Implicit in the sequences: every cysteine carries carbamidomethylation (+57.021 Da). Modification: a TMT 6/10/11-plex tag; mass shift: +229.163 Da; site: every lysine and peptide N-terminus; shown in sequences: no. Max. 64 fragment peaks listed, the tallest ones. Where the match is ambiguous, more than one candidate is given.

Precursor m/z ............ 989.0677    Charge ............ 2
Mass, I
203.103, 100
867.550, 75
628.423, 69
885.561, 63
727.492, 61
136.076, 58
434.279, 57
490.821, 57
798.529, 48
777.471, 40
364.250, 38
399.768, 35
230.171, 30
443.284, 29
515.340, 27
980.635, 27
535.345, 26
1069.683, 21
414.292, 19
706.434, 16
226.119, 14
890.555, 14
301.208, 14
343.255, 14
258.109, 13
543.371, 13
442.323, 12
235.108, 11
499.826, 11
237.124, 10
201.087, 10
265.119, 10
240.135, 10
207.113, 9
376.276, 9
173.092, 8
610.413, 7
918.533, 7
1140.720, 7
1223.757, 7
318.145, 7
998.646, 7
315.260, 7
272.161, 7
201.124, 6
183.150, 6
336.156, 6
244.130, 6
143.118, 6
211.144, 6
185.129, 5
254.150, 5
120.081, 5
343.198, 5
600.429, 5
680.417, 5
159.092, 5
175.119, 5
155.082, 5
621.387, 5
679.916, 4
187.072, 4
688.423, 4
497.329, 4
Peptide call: AITLVASIAATYAEGLPS 0.90
PTMs: only the fixed ones
Calculated monoisotopic mass: 1976.1033 Da
Precursor mass error: +8.9 ppm
Bonds covered: 11 of 17
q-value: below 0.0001
Species: Synechococcus elongatus
Explained peaks: 203.103: y2 | 867.550: b7-H2O | 628.423: b4 | 885.561: b7 | 727.492: b5 | 136.076: imm Y | 798.529: b6 | 230.171: intact tag | 515.340: b3 | 980.635: b8-H2O | 1069.683: b9 | 414.292: b2 | 226.119: internal AAT-H2O | 301.208: b1 | 258.109: internal AEG | 235.108: internal YA | 237.124: internal TY-CO | 201.087: internal AE | 265.119: internal TY | 207.113: internal YA-CO | 173.092: internal AT | 610.413: b4-H2O | 1140.720: b10 | 1223.757: b11-H2O | 318.145: internal ATY-H2O | 998.646: b8 | 272.161: internal ASI | 201.124: internal SI | 183.150: internal LP-CO | 336.156: internal ATY | 244.130: internal AAT | 211.144: internal LP | 185.129: internal IA | 254.150: internal ASI-H2O | 343.198: internal ASIA | 600.429: a4 | 155.082: internal AT-H2O | 187.072: internal EG | 497.329: b3-H2O

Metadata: The sample was sourced from Synechococcus elongatus PCC 7942 = FACHB-805. The sample: strain: PCC 7942; method: TMT labelling, nanoLC-MS/MS Q Exactive HF-X, HCD DDA; mixed conditions: uninduced, 2 h induced, 4 h induced degron system (3 replicates each). Digested with trypsin.